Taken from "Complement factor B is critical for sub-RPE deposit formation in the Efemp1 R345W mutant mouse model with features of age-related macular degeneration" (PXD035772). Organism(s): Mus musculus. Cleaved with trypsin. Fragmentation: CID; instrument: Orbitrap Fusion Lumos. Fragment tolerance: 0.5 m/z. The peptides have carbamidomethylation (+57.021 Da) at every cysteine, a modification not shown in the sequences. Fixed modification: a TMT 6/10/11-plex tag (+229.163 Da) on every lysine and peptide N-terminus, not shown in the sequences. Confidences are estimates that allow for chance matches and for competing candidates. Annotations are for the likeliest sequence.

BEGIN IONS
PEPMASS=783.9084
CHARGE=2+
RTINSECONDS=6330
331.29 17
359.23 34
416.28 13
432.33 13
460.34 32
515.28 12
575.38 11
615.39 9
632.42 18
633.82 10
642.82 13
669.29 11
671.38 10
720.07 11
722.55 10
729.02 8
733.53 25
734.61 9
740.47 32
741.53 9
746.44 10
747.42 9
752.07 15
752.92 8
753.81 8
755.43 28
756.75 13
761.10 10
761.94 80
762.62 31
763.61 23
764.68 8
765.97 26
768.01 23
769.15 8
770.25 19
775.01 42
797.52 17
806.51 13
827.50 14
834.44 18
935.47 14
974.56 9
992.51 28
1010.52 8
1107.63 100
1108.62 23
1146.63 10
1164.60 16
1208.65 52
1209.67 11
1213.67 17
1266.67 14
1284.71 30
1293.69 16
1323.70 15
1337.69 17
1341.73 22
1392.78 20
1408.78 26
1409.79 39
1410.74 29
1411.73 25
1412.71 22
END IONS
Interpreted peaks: 575.38 -> y5; 632.42 -> y6 +G; 733.53 -> y7 +T; 1010.52 -> y9 +SW(+3.99); 1107.63 -> y10 +P; 1208.65 -> y11 +T; 359.23 -> b1 +E; 460.34 -> b2 +T; 834.44 -> b5 +PSW(+3.99); 935.47 -> b6 +T; 992.51 -> b7 +G; 1146.63 -> b9 +PG; 1293.69 -> b10 +F; 1392.78 -> b11 +V; 615.39 -> y6-NH3; 974.56 -> b7-H2O; 331.29 -> a1; 432.33 -> a2; 806.51 -> a5; 775.01 -> prec-H2O++; 734.61 -> y7 13C; 1108.62 -> y10 13C; 1209.67 -> y11 13C
Candidates, best first:
1. ETPSW(+3.99)TGPGFVR, probability 85%
Modified residues: oxidation to kynurenine on W5
Elemental formula: C68[13C]4H108N17[15N]O21
Intensity explained: 41%
Bond coverage: 9 of 11
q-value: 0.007
Protein: Laminin subunit beta-2 (Lamb2, Q61292)
Residues: 593-604
Protein's organism: Mus musculus
Precursor neutral mass: 1565.802 Da
Residues whose order the peaks leave open: S4-W5, P8-G9